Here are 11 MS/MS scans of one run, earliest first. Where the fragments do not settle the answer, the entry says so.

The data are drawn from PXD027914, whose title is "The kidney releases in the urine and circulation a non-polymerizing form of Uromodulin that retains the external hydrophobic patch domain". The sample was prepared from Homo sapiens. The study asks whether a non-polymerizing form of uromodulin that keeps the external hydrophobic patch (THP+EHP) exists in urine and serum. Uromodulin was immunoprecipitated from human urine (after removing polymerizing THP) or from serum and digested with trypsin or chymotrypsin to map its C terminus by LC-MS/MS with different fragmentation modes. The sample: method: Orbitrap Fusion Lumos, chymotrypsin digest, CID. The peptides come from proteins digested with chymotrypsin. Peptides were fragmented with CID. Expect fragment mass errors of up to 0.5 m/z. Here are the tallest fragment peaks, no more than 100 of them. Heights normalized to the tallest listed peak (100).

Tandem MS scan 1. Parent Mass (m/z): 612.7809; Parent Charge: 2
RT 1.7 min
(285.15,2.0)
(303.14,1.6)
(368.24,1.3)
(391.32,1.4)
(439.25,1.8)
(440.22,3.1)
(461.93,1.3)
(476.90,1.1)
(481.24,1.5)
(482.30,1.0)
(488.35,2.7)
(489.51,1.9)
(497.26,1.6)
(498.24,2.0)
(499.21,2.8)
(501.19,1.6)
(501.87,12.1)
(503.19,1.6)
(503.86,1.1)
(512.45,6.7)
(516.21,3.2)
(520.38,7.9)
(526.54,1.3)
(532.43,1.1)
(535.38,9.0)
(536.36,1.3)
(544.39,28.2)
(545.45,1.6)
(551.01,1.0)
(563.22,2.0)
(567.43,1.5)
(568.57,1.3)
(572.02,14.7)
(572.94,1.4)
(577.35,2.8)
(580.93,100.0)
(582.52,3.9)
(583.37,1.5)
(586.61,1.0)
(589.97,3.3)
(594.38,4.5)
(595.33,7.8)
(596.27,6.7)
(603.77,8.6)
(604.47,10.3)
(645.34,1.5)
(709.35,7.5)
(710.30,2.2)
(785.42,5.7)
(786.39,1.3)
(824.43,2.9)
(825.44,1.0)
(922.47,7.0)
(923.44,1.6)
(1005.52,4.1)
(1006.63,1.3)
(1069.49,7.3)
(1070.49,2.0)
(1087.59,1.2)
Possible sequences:
  ANSQDIRHM[Oxidation]H: secure
PTMs: oxidation on M9
Formula: C48H77N19O17S
Precursor error: +0.6 ppm
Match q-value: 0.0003
Annotated peaks:
535.38 → b9^2
603.77 → parent-H2O^2
520.38 → y8^2
709.35 → y5
1069.49 → b9
922.47 → b8
596.27 → y4
785.42 → b7
516.21 → b5
440.22 → y3
824.43 → y6
577.35 → y9^2
499.21 → b5-NH3
710.30 → y5 isotope
1070.49 → b9 isotope
923.44 → b8 isotope
786.39 → b7 isotope
825.44 → y6 isotope

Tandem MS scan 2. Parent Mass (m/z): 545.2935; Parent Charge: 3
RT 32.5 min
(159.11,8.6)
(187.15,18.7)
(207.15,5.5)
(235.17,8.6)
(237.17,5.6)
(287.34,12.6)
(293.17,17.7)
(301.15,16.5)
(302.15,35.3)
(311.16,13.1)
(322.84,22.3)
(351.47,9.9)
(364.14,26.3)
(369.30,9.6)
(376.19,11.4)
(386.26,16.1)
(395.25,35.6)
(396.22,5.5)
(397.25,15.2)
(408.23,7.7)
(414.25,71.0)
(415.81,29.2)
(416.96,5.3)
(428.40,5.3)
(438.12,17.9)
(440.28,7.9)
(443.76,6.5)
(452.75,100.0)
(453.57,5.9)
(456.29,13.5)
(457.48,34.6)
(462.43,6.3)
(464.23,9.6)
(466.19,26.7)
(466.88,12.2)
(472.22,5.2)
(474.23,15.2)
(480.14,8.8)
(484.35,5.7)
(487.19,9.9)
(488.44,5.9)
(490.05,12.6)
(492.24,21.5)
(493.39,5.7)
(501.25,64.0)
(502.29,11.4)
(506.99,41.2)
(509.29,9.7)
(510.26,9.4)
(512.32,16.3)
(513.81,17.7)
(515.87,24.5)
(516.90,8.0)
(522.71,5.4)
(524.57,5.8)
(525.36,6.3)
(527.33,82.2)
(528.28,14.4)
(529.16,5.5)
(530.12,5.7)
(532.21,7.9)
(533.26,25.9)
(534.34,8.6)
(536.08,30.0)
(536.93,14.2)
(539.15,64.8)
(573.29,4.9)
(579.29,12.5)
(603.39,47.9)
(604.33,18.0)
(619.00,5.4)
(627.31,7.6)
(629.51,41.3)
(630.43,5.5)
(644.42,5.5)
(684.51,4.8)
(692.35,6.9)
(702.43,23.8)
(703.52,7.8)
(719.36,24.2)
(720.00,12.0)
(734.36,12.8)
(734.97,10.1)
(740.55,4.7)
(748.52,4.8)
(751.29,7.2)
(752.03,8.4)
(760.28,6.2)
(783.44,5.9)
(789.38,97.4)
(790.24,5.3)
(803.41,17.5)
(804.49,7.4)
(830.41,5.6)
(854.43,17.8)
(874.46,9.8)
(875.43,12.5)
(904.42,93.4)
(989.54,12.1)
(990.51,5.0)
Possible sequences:
  HQAHVAGETVARPLF with an M+1 precursor: secure
PTMs: none
Formula: C73H113N23O20
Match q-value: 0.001
Annotated peaks:
539.15 → parent-H2O^3
603.39 → y5
629.51 → b12^2
506.99 → b10-H2O^2
302.15 → y5^2
415.81 → b8^2
466.19 → b9^2
515.87 → b10^2
702.43 → y6
322.84 → b6^2
604.33 → y5 isotope
803.41 → y7
474.23 → b4
456.29 → b4-H2O
734.36 → b14^2
287.34 → b5^2
466.88 → y8^2
989.54 → y9
376.19 → y3
351.47 → b7^2
532.21 → y4
703.52 → y6 isotope
627.31 → b6-NH3
804.49 → y7 isotope
830.41 → b8
644.42 → b6
990.51 → y9 isotope
573.29 → b5
748.52 → y14^2

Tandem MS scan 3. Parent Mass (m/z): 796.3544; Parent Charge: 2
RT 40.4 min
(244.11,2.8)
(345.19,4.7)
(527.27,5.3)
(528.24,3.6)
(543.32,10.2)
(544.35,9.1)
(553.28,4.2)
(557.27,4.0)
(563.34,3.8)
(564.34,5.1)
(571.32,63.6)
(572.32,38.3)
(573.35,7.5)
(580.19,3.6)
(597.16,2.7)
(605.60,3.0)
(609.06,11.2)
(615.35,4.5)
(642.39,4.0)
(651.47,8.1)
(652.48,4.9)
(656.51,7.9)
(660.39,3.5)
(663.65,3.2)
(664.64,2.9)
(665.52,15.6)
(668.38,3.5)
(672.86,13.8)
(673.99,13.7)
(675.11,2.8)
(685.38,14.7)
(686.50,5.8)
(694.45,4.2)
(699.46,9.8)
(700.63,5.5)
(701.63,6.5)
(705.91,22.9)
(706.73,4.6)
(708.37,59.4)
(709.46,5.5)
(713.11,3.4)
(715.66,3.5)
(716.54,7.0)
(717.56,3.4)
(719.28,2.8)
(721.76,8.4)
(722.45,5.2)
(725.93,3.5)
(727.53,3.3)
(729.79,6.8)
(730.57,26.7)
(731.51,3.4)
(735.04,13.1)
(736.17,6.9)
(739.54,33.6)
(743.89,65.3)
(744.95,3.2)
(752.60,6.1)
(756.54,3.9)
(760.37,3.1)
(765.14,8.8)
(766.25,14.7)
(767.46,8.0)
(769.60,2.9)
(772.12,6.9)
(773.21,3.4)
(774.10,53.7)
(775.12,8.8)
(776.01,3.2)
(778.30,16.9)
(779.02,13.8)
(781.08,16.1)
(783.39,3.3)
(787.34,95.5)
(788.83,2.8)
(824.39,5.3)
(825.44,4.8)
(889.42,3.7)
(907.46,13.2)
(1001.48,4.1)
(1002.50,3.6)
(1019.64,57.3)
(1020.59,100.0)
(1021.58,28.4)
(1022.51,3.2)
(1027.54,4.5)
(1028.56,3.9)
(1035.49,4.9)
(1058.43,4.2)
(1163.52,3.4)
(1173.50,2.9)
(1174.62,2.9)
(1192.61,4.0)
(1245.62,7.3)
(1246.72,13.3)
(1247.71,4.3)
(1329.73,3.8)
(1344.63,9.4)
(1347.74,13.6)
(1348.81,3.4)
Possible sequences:
  NWQGAQSTQDEVAAS: probable
PTMs: none
Formula: C65H98N20O27
Precursor error: +2.0 ppm
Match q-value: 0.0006
Annotated peaks:
787.34 → parent-H2O^2
685.38 → b6
907.46 → y9
1344.63 → b12
1245.62 → b11
686.50 → b6 isotope
1035.49 → y10
1001.48 → b9
557.27 → b5
889.42 → y9-H2O
668.38 → b6-NH3
1163.52 → y12
719.28 → y7

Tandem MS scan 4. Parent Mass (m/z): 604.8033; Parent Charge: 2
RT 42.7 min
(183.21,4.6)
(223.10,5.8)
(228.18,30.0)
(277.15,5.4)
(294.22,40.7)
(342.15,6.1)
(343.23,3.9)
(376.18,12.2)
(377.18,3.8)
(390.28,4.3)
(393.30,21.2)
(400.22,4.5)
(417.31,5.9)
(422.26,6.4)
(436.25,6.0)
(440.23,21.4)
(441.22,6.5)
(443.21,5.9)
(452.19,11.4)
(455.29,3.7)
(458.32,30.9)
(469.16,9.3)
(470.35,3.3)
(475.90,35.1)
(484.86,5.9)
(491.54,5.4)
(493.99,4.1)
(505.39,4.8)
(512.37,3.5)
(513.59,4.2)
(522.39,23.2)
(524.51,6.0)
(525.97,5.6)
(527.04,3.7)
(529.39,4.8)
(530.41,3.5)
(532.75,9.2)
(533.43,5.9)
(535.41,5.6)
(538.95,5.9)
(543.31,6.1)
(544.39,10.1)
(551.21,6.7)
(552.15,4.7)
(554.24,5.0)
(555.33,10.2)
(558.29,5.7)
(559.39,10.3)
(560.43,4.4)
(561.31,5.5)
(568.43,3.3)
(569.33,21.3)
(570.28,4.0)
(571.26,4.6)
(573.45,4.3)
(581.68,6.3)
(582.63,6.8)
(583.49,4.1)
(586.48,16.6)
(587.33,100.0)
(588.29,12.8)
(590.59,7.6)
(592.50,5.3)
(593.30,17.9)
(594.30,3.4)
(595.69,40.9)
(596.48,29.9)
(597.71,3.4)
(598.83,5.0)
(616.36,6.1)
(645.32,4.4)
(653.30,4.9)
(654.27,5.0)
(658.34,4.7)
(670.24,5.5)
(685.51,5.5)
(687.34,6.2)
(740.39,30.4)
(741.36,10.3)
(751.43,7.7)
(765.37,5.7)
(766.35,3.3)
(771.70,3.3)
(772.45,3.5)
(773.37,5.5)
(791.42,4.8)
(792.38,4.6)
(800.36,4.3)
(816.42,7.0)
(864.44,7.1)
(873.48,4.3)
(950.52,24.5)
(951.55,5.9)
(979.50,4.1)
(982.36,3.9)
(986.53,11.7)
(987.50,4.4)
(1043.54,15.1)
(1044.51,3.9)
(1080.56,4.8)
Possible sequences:
  SGNPIFAEKVM[Oxidation]: secure
PTMs: oxidation on M11
Formula: C53H85N13O17S
Precursor error: +1.1 ppm
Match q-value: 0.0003
Annotated peaks:
595.69 → parent-H2O^2
475.90 → y8^2
740.39 → y6
950.52 → y8
522.39 → y4 or b10^2
393.30 → y3
593.30 → y5
1043.54 → b10
376.18 → y3-NH3
452.19 → b5-NH3
741.36 → y6 isotope
469.16 → b5
532.75 → y9^2
816.42 → b8
687.34 → b7
616.36 → b6
951.55 → y8 isotope
1044.51 → b10 isotope
377.18 → y3-NH3 isotope
594.30 → y5 isotope
470.35 → b5 isotope

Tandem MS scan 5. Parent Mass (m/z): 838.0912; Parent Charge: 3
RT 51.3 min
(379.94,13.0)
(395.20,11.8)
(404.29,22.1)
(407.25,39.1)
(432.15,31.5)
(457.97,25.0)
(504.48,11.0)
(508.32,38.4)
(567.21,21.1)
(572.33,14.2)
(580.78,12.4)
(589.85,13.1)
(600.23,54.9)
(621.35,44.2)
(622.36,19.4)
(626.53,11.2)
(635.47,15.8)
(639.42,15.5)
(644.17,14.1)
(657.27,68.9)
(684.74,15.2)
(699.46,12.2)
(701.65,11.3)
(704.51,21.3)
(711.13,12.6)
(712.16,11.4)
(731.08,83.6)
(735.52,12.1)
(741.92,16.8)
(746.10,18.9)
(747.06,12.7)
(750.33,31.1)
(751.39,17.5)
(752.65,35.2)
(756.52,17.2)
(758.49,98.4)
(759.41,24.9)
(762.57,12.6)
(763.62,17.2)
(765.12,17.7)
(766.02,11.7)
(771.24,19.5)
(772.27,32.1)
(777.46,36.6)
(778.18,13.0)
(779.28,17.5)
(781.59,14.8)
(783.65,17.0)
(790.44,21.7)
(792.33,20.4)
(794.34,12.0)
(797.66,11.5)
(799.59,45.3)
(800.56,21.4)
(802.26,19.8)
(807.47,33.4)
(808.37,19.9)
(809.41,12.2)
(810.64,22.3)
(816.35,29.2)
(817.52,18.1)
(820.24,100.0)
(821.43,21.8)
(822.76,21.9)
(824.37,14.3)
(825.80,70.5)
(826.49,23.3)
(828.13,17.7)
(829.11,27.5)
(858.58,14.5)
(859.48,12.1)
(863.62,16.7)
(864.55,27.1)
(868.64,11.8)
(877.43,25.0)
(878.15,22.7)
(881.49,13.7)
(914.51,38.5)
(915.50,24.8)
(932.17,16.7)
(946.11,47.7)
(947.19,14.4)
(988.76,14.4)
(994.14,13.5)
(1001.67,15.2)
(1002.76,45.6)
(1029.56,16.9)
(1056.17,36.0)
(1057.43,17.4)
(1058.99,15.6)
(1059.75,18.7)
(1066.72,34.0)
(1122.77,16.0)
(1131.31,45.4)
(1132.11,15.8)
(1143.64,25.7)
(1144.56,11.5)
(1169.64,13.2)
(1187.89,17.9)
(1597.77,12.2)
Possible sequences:
  HLEARSAVTGSC[Carbamidomethyl]VNDGVHIIRGY with an M+1 precursor: secure
PTMs: carbamidomethylation on C12
Formula: C106H171N35O34S
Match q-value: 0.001
Annotated peaks:
758.49 → y6
946.11 → b18^2
1002.76 → b19^2
1131.31 → y21^2
799.59 → b15^2
621.35 → y5
914.51 → y8
508.32 → y4
777.46 → b22^3
1066.72 → y20^2
864.55 → b8
1143.64 → y10
457.97 → y8^2
877.43 → b17^2
759.41 → y6 isotope
915.50 → y8 isotope
790.44 → b15-H2O^2
622.36 → y5 isotope
1187.89 → y22^2
828.13 → b16^2
1029.56 → y9
741.92 → b14^2
635.47 → b12^2
1058.99 → b20^2
824.37 → y15^2
572.33 → y10^2
379.94 → y6^2
1597.77 → b15
395.20 → y3
1144.56 → y10 isotope

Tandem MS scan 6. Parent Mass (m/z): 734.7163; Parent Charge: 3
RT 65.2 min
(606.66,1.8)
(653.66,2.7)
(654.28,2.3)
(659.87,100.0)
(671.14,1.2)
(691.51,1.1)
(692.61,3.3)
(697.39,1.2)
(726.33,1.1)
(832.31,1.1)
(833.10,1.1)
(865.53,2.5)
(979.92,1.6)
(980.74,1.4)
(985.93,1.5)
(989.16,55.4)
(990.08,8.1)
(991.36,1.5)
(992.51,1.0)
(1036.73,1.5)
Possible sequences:
  ILPSEGKMQQVEN[Deamidated]GLSEKTL: outside chance
Annotated peaks: none made

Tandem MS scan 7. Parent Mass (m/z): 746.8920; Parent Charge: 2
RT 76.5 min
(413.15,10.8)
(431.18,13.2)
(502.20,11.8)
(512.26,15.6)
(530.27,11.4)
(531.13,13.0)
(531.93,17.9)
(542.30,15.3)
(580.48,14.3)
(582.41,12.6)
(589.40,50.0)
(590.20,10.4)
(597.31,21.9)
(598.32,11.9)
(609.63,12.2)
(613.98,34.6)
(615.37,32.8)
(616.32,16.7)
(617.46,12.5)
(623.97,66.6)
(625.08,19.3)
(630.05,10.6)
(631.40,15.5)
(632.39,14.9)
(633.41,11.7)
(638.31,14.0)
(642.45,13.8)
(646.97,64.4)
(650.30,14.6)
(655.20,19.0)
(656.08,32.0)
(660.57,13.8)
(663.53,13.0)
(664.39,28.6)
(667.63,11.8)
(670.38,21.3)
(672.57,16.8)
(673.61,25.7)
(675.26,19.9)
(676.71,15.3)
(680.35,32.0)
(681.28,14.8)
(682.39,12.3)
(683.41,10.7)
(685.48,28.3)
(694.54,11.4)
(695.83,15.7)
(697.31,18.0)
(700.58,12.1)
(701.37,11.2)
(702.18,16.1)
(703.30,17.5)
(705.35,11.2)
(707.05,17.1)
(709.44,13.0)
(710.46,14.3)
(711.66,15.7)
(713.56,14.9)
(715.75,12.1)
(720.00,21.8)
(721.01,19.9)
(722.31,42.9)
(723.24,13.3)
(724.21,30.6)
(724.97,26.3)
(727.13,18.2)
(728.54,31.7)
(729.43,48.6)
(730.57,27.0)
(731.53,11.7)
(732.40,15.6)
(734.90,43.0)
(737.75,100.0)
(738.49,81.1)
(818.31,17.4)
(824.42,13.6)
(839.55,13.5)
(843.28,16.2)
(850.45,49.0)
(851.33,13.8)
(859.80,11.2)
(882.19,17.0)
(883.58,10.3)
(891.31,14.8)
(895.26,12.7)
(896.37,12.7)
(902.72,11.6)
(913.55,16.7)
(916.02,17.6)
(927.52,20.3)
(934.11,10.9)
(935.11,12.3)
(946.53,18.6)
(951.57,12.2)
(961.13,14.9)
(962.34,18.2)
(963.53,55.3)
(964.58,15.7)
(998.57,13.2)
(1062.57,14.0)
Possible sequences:
  SLDDVIKRANNTF: secure
PTMs: none
Formula: C64H105N19O22
Precursor error: +0.9 ppm
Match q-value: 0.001
Annotated peaks:
737.75 → parent-H2O^2
646.97 → y11^2
963.53 → y8
589.40 → y10^2
850.45 → y7
722.31 → y6
613.98 → b11^2
927.52 → b8
964.58 → y8 isotope
512.26 → b5-H2O
1062.57 → y9
851.33 → y7 isotope
723.24 → y6 isotope
431.18 → b4
998.57 → b9
502.20 → a5
530.27 → b5
413.15 → b4-H2O

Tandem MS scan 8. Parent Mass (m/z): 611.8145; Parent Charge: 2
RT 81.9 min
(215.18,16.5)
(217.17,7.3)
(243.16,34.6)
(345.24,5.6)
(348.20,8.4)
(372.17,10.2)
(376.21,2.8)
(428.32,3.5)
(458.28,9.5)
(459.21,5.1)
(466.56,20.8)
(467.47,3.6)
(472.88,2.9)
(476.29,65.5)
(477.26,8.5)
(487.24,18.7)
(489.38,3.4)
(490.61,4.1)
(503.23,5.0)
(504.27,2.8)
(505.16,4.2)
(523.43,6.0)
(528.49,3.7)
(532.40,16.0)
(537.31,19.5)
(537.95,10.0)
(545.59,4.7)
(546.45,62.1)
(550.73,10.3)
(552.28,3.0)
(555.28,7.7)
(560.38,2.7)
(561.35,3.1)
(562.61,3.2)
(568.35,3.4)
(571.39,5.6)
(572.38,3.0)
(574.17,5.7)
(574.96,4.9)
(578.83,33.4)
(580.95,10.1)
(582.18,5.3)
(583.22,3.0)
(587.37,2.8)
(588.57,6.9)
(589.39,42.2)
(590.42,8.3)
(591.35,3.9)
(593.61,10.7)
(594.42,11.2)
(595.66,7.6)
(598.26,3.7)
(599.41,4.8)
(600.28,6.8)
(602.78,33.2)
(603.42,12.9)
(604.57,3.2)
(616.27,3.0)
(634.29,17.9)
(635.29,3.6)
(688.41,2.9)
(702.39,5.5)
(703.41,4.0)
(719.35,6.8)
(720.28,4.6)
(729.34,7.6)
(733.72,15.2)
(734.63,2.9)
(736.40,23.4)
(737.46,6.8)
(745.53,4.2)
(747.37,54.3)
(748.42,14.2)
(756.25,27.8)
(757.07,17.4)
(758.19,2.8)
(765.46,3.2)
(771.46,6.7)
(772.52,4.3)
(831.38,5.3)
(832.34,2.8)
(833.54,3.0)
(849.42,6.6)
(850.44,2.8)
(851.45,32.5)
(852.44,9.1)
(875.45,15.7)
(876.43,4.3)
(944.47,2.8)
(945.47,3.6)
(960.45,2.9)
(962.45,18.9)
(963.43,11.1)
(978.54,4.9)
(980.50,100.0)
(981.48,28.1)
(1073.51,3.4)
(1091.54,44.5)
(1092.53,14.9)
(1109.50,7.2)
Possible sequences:
  LEEDFIKSEL: secure
PTMs: none
Formula: C55H87N11O20
Precursor error: +1.3 ppm
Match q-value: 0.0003
Annotated peaks:
980.50 → y8
476.29 → y4
546.45 → b9^2 or y9-H2O^2
747.37 → b6
1091.54 → b9
589.39 → y5
243.16 → b2
602.78 → parent-H2O^2
851.45 → y7
981.48 → y8 isotope
736.40 → y6
962.45 → b8
487.24 → b4
634.29 → b5
215.18 → a2
875.45 → b7
748.42 → b6 isotope
372.17 → b3
458.28 → y4-H2O
852.44 → y7 isotope
477.26 → y4 isotope
348.20 → y3
590.42 → y5 isotope
729.34 → b6-H2O
1109.50 → y9
737.46 → y6 isotope
571.39 → y5-H2O
876.43 → b7 isotope
635.29 → b5 isotope
945.47 → b8-NH3
1073.51 → b9-H2O
616.27 → b5-H2O
833.54 → y7-H2O
944.47 → b8-H2O

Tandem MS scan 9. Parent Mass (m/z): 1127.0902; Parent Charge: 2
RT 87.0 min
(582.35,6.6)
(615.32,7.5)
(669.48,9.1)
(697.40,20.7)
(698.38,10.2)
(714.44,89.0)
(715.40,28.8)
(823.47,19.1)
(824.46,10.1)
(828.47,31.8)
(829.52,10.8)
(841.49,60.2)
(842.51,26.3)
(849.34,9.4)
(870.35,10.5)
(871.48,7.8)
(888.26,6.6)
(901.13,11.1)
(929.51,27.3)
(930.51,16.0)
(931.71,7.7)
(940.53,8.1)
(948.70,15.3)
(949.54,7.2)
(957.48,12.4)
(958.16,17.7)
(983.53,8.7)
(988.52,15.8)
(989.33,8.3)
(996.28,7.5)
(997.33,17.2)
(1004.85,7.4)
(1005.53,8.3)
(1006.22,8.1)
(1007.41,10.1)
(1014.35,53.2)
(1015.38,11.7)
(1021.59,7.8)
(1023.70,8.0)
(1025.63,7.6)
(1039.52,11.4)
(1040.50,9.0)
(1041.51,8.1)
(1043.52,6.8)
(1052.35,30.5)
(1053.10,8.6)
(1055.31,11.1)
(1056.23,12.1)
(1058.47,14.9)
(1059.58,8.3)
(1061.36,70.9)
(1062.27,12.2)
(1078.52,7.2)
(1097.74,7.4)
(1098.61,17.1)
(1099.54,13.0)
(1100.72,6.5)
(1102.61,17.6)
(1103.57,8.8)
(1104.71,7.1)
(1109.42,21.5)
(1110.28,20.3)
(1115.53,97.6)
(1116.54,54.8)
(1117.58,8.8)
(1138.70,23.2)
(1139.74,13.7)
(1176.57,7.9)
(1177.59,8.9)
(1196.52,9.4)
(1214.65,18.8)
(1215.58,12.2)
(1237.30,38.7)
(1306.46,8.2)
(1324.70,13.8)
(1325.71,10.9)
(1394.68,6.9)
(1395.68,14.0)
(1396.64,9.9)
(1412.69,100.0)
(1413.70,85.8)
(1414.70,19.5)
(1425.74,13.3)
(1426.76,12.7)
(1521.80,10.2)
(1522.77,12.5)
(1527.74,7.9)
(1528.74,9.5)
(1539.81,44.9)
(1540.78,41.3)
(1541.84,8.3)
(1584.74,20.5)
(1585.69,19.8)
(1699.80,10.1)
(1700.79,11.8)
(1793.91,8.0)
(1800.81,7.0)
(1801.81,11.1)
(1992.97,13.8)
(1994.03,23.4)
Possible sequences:
  IILLTDGDPTVGETNPRSIQN: secure
PTMs: none
Formula: C96H161N27O35
Precursor error: +0.4 ppm
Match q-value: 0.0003
Annotated peaks:
1412.69 → y13
1115.53 → y10
714.44 → y6
1413.70 → y13 isotope
1061.36 → b20^2
841.49 → b8
1116.54 → y10 isotope
1014.35 → y19^2
1539.81 → b15
1540.78 → b15 isotope
828.47 → y7
715.40 → y6 isotope
929.51 → y8
842.51 → b8 isotope
1138.70 → b11
697.40 → y6-NH3
1584.74 → y15
1585.69 → y15 isotope
823.47 → b8-H2O
1214.65 → y11
930.51 → y8 isotope
1058.47 → y9
1395.68 → y13-NH3
1324.70 → b13
1992.97 → b19
1139.74 → b11 isotope
1425.74 → b14
1426.76 → b14 isotope
1522.77 → b15-NH3
957.48 → y18^2
1215.58 → y11 isotope
1700.79 → y16 isotope
1039.52 → b10
901.13 → y17^2
1325.71 → b13 isotope
829.52 → y7 isotope
698.38 → y6-NH3 isotope
1521.80 → b15-H2O
1699.80 → y16
824.46 → b8-H2O isotope
1396.64 → y13-NH3 isotope
669.48 → b6
1177.59 → b12-H2O
1059.58 → y9 isotope
940.53 → b18^2
1527.74 → y14
1021.59 → b10-H2O
1800.81 → y17
1394.68 → y13-H2O

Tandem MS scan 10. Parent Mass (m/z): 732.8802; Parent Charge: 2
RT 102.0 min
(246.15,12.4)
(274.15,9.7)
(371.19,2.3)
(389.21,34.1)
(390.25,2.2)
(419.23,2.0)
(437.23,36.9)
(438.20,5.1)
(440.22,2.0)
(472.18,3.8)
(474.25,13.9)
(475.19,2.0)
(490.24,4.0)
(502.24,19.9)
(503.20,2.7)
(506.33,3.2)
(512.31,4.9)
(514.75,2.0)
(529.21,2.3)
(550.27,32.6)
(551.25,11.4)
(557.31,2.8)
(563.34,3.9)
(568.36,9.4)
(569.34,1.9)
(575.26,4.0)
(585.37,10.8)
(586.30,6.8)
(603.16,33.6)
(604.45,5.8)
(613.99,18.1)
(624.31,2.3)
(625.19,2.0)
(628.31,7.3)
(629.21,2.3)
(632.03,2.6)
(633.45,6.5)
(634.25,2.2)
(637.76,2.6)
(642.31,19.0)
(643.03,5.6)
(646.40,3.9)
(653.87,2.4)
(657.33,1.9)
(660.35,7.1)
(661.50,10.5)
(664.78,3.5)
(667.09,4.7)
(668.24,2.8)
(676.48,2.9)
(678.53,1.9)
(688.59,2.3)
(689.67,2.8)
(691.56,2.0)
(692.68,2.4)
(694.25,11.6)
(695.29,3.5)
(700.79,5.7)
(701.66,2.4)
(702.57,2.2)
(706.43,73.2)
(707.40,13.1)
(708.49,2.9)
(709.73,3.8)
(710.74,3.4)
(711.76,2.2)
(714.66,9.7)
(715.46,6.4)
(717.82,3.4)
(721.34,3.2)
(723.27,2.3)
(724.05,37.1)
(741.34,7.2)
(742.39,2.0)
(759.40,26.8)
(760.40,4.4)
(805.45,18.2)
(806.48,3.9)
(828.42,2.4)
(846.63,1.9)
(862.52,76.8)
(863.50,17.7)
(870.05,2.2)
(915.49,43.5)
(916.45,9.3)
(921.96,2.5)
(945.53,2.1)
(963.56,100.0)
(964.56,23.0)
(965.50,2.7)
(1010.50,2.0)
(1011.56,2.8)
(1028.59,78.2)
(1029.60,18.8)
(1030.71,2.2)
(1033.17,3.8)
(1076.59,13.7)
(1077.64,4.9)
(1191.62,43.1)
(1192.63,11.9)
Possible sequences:
  C[Carbamidomethyl]IDITGVRLPTGY: secure
PTMs: carbamidomethylation on C1
Formula: C64H105N17O20S
Precursor error: +1.1 ppm
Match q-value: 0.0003
Annotated peaks:
963.56 → y9
1028.59 → b9
862.52 → y8
706.43 → y6
915.49 → b8
1191.62 → y11
724.05 → parent-H2O^2
437.23 → y4
389.21 → b3
603.16 → b5
550.27 → y5
759.40 → b7
964.56 → y9 isotope
502.24 → b4
642.31 → b6-H2O
1029.60 → b9 isotope
805.45 → y7
613.99 → b11^2
863.50 → y8 isotope
474.25 → a4
1076.59 → y10
707.40 → y6 isotope
246.15 → a2
1192.63 → y11 isotope
551.25 → y5 isotope
585.37 → b5-H2O
274.15 → b2
916.45 → b8 isotope
741.34 → b7-H2O
660.35 → b6
438.20 → y4 isotope
1077.64 → y10 isotope
760.40 → b7 isotope
575.26 → a5
806.48 → y7 isotope
1011.56 → b9-NH3
503.20 → b4 isotope
371.19 → b3-H2O
390.25 → b3 isotope
945.53 → y9-H2O
1010.50 → b9-H2O
742.39 → b7-H2O isotope
419.23 → y4-H2O

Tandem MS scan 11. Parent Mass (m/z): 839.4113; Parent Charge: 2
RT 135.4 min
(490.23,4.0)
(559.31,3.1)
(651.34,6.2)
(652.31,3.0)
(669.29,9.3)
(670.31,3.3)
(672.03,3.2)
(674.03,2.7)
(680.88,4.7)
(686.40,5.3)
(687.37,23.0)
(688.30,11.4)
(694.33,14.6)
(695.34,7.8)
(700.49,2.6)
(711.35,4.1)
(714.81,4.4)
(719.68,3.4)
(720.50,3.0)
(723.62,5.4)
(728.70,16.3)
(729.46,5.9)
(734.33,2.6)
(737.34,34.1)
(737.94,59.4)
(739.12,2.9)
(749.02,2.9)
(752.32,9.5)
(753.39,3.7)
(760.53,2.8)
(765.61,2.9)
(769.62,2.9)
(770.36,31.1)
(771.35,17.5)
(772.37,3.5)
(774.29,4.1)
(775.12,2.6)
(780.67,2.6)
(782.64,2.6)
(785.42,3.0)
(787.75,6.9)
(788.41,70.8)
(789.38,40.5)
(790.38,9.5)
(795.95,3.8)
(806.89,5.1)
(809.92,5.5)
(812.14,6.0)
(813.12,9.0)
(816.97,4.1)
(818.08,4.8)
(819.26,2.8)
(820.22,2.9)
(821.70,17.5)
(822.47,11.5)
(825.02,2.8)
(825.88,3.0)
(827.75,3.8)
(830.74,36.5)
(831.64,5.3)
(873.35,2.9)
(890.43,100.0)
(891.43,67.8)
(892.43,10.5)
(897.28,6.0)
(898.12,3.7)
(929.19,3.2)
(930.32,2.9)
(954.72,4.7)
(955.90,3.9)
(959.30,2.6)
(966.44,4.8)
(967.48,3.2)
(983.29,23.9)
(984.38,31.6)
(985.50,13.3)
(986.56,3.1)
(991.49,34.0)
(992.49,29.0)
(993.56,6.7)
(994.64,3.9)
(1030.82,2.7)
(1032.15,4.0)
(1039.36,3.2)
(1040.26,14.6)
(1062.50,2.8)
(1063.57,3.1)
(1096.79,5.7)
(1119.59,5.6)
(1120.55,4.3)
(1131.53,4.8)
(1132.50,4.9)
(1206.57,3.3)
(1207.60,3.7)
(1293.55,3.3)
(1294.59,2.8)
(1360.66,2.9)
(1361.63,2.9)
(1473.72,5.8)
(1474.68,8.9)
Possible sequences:
  PSISSSGATPVFDNIW: secure
PTMs: none
Formula: C76H112N18O25
Precursor error: +2.1 ppm
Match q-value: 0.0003
Annotated peaks:
890.43 → y7
788.41 → b9
891.43 → y7 isotope
789.38 → b9 isotope
830.74 → parent-H2O^2
991.49 → y8
984.38 → b11
770.36 → b9-H2O
687.37 → b8
771.35 → b9-H2O isotope
694.33 → y5
985.50 → b11 isotope
688.30 → b8 isotope
669.29 → b8-H2O
695.34 → y5 isotope
1473.72 → b15
1119.59 → y10
1131.53 → b12
966.44 → b11-H2O
1120.55 → y10 isotope
670.31 → b8-H2O isotope
1206.57 → y11
1293.55 → y12
967.48 → b11-H2O isotope
559.31 → b6
1360.66 → b14
1361.63 → b14 isotope
1294.59 → y12 isotope
1062.50 → y9